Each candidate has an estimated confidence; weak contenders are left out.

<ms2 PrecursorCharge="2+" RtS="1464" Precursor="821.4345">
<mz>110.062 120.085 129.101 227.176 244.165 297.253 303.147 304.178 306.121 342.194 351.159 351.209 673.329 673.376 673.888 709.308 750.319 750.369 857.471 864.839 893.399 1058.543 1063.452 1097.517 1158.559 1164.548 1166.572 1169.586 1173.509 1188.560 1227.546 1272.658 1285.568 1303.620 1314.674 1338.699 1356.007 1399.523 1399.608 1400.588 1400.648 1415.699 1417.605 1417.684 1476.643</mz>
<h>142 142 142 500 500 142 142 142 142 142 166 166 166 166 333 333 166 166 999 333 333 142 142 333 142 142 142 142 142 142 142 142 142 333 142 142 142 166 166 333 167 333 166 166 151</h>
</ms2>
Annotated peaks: {"857.471": "y8", "1058.543": "y10", "1415.699": "y13", "227.176": "b2", "1169.586": "y11-H2O", "1285.568": "y12-NH3"}
Assignment: LLLDESNPAMAQAIR (confidence 0.60) / another sequence or form (confidence 0.40)
Precursor neutral mass: 1640.854 Da

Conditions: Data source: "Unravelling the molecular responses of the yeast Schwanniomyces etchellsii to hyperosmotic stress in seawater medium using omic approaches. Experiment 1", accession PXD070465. The sample: organism: Schwanniomyces etchellsii; strain: CECT 11406; material: yeast cells. The peptides come from proteins digested with trypsin. Instrument: TripleTOF 6600+.